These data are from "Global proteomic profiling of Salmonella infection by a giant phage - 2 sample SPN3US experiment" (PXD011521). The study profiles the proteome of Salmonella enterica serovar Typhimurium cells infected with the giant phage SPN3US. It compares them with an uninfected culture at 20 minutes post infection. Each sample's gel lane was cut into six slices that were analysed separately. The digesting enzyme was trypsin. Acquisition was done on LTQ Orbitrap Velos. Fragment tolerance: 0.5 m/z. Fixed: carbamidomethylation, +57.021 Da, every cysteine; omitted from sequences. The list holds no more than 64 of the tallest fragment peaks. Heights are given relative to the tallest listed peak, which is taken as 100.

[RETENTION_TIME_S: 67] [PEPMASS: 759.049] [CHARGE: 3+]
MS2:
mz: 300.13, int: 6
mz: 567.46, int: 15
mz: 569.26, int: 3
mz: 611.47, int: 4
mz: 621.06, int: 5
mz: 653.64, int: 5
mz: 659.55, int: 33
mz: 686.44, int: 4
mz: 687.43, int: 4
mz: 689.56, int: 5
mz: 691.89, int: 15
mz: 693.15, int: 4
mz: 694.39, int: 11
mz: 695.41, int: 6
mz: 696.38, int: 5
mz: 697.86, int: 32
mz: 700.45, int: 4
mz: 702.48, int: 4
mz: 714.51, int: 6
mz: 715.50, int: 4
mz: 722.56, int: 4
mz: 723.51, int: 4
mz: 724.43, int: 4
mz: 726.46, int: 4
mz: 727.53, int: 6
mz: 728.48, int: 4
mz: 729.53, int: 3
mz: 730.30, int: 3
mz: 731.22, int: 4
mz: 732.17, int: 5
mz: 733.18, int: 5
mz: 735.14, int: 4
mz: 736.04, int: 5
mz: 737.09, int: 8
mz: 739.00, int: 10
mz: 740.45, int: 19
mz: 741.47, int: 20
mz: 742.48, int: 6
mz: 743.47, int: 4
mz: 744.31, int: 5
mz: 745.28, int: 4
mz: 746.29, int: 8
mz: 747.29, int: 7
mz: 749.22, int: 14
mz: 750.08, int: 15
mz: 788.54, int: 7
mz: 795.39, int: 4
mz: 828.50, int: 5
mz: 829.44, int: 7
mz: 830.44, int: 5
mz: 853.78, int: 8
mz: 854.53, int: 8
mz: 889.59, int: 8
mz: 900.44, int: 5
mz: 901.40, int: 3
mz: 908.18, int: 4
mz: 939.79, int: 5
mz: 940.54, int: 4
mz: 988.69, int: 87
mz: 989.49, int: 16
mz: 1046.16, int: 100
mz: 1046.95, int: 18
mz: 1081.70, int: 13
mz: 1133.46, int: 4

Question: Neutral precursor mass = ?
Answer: The value is 2274.125 Da, the product of (m/z − 1.00728) and 3.

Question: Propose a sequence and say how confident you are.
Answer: LADPTAMVVATVDDKGQPYQR 99%

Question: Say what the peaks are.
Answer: 1046.16 (y19++), 988.69 (y18++), 659.55 (y18+++), 697.86 (y19+++), 1081.70 (y20++), 739.00 (y13++), 889.59 (y16++), 788.54 (y14++), 300.13 (b3), 689.56 (y12++), 569.26 (b6)

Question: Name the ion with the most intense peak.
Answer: The peak at m/z 1046.16 is the ion y19++, which here means the last 19 residues (DPTAMVVATVDDKGQPYQR), charge 2+.

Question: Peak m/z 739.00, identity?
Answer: The signal at m/z 739.00 is annotated y13++: the last 13 residues (VATVDDKGQPYQR), charge 2+.

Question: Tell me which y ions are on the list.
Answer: y12, y13, y14, y16, y18, y19 and y20.